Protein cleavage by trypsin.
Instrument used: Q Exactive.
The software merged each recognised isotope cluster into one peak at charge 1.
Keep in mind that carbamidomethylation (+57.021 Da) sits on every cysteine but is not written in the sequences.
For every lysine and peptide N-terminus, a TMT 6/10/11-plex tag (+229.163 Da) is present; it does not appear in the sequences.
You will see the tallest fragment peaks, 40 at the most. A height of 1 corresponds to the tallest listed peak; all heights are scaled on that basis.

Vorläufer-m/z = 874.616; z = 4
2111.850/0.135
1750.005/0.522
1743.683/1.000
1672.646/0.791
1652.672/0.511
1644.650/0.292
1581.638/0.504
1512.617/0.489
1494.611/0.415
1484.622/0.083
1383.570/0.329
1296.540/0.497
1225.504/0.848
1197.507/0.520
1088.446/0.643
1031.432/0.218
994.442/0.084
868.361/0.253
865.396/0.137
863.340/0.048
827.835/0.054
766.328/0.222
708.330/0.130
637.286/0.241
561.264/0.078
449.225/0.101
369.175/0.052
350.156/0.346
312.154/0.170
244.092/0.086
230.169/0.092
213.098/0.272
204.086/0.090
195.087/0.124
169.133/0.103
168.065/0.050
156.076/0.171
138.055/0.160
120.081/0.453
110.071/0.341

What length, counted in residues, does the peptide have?
29 amino acid residues.

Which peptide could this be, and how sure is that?
1. GNCFCYGHASECAPVDGFNEEVEGMVHGH (prob. 0.99)

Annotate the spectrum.
- y1, 156.076
- y2, 213.098
- y3, 350.156
- y4, 449.225
- y6, 637.286
- y7, 766.328
- y8, 865.396
- y9, 994.442
- b3, 561.264
- b4, 708.330
- b5, 868.361
- b6, 1031.432
- b7, 1088.446
- b8, 1225.504
- b9, 1296.540
- b10, 1383.570
- b11, 1512.617
- b12, 1672.646
- b13, 1743.683
- b17, 2111.850
- y2-H2O, 195.087
- b11-H2O, 1494.611
- b13-H2O++, 863.340
- a8, 1197.507
- a11, 1484.622
- a12, 1644.650
- int. NE, 244.092
- int. PVD, 312.154
- int. PVDG, 369.175
- imm(H), 110.071
- imm(F), 120.081
- tag ion, 230.169

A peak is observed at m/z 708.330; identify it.
At m/z 708.330: b4, corresponding to the first 4 residues (GNCF), charge 1+.

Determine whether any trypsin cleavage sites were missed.
No site was missed.

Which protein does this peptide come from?
Laminin subunit beta-1 (LAMB1, P07942), residues 269 to 297.